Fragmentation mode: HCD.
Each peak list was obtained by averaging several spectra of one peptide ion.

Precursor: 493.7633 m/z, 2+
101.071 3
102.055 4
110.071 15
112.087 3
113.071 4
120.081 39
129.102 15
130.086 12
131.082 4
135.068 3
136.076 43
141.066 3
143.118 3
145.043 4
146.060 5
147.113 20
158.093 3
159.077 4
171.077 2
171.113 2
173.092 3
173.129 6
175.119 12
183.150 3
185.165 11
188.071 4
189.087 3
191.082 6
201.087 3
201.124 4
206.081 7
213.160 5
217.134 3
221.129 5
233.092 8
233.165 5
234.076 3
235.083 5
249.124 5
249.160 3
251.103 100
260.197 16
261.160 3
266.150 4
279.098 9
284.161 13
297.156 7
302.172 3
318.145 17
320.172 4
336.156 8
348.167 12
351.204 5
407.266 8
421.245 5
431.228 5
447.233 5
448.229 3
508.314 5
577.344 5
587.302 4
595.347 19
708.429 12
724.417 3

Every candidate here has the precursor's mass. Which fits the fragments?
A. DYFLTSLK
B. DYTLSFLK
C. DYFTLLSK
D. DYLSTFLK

Option: D; peptide: DYLSTFLK.

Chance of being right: 0.99
Peak labels: 147.113 is y(1), 260.197 is y(2), 407.266 is y(3), 508.314 is y(4), 595.347 is y(5), 708.429 is y(6), 279.098 is b(2), 129.102 is y(1)-H2O, 130.086 is y(1)-NH3, 251.103 is a(2), 171.077 is int. ST-H2O, 173.129 is int. LS-CO, 189.087 is int. ST, 201.124 is int. LS, 221.129 is int. TF-CO, 233.165 is int. FL-CO, 249.124 is int. TF, 261.160 is int. FL, 284.161 is int. LST-H2O, 302.172 is int. LST, 318.145 is int. STF-H2O, 336.156 is int. STF, 120.081 is imm F, 136.076 is imm Y